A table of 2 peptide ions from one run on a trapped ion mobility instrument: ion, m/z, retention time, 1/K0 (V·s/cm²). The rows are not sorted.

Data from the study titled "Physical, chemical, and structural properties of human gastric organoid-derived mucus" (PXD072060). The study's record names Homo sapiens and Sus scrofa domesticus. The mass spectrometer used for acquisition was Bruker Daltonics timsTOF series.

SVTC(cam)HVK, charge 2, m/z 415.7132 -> 1/K0 0.772, RT 2.3 min
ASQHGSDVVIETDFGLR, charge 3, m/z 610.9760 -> 1/K0 0.792, RT 46.6 min